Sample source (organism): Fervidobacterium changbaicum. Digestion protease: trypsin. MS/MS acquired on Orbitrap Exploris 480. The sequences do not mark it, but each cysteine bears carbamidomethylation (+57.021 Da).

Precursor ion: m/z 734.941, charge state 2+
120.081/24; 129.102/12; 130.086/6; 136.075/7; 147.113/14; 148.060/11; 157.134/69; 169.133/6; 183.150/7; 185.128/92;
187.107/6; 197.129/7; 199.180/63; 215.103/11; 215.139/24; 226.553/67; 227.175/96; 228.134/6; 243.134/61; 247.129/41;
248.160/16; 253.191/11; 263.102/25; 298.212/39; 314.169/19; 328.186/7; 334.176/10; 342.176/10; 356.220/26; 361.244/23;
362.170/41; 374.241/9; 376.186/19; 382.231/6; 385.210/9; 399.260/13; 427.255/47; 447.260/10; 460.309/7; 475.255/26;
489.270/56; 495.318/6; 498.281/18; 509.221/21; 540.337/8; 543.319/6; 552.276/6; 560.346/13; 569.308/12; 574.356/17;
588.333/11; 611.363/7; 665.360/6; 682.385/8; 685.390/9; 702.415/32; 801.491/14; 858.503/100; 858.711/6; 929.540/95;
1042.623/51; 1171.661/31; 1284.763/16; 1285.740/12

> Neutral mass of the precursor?
Using (m/z − 1.00728) × 2, the mass is 1467.867 Da.

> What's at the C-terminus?
Lysine, K.

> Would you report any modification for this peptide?
No modifications to list.

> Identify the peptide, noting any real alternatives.
  AILELAGVQNVLTK - secure

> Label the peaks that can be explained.
- y1 +K, 147.113
- y2 +T, 248.160
- y3 +L, 361.244
- y4 +V, 460.309
- y5 +N, 574.356
- y6 +Q, 702.415
- y8 +GV, 858.503
- y9 +A, 929.540
- y10 +L, 1042.623
- y11 +E, 1171.661
- y12 +L, 1284.763
- b2 +AI, 185.128
- b3 +L, 298.212
- b4 +E, 427.255
- b5 +L, 540.337
- y1-H2O, 129.102
- y1-NH3, 130.086
- y6-NH3, 685.390
- a2, 157.134
- a4, 399.260
- int LT-H2O, 197.129
- int IL-CO, 199.180
- int LT, 215.139
- int IL, 227.175
- int VQ, 228.134
- int LE, 243.134
- int ELA, 314.169
- int VQN, 342.176
- int ILE, 356.220

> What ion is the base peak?
m/z 858.503 is y8: the last 8 residues (GVQNVLTK), charge 1+.

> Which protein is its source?
Small ribosomal subunit protein uS5 (rpsE, A0ABX5QRI3), residues 117 to 130.